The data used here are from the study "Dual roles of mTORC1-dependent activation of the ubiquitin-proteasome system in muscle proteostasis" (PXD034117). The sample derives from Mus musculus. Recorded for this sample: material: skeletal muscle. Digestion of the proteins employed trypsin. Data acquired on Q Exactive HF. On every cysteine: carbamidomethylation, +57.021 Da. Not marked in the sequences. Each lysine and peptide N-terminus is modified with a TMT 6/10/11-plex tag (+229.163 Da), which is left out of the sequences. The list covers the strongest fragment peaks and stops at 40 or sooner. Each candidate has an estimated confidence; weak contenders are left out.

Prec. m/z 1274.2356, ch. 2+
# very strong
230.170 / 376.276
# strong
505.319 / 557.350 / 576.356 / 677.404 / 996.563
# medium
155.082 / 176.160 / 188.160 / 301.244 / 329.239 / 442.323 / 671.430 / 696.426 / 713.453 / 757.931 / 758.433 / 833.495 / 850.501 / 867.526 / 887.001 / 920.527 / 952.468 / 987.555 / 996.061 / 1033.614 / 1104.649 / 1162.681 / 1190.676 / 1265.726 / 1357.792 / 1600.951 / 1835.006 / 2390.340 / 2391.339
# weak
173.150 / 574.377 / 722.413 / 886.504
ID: VLDRPGPPEGPVAISGVTAEK [0.99]
Modified residues: only the fixed ones; Intensity explained: 88%
What each peak is: y1 (376.276), y2 (505.319), y3 (576.356), y4 (677.404), y6 (833.495), y7 (920.527), y8 (1033.614), y9 (1104.649), y12 (1357.792), y17 (1835.006), y18++ (996.061), b1 (329.239), b2 (442.323), b3 (557.350), b4 (713.453), b6 (867.526), b9 (1190.676), b12++ (722.413), b13++ (757.931), b16++ (886.504), y18-NH3++ (987.555), b4-NH3 (696.426), b6-NH3 (850.501), a1 (301.244), a9 (1162.681), precursor-NH3++ (1265.726), int(PG) (155.082), cleaved tag (230.170), b13++ M+1 (758.433), b16++ M+1 (887.001), y18++ M+1 (996.563)